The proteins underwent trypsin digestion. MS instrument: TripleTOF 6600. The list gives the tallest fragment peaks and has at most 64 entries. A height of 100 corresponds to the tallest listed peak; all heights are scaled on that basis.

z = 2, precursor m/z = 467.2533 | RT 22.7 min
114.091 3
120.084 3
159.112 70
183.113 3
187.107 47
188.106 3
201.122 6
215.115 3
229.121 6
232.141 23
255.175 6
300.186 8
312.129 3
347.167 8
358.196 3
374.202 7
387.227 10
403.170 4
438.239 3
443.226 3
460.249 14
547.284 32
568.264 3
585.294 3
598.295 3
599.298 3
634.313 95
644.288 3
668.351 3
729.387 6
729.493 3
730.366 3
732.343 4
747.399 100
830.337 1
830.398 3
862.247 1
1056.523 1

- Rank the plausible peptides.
  SVISSIDGR
Confidence: 0.99

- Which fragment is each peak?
  y2: 232.141
y3: 347.167
y4: 460.249
y5: 547.284
y6: 634.313
y7: 747.399
y7²⁺: 374.202
b2: 187.107
b3: 300.186
b4: 387.227
y2-NH3: 215.115
y4-NH3: 443.226
y7-H2O: 729.387
y7-NH3: 730.366
a2: 159.112
int IS-H2O: 183.113
int IS: 201.122

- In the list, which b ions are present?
  b2, b3 and b4.